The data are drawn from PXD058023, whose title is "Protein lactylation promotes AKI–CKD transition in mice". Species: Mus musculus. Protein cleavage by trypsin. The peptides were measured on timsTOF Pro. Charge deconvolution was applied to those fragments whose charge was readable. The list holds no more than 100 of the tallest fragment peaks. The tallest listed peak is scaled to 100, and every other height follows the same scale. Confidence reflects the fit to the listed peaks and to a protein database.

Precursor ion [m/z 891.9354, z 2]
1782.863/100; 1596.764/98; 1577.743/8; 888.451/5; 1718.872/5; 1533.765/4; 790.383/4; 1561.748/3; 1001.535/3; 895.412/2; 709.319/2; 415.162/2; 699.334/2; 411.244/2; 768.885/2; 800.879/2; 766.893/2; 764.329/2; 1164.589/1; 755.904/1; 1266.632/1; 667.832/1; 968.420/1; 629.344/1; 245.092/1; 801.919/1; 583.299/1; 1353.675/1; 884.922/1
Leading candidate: SVPM[+15.9949]STYLVC[+57.0215]FAVHR
Probability correct: 0.90
Modifications: oxidation on M4 and carbamidomethylation on C10
Elemental formula: C79H123N21O22S2
Monoisotopic mass: 1781.8593 Da
Explained intensity: 86%
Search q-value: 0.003
Protein's organism: Mus musculus
Observed mass: 1781.856 Da
Residues whose order the peaks leave open: S1-V2, P3-T6, V9-C10, F11-A12, V13-R15
Assigned peaks:
internal PM[+15.9949]	245.092
y3	411.244
y5	629.344
y11-H2O 2+	667.832
internal PM[+15.9949]STYL	709.319
b7-H2O	764.329
y13-NH3 2+	790.383
y7	888.451
b8	895.412
y8	1001.535
y9	1164.589
y13	1596.764
precursor	1782.863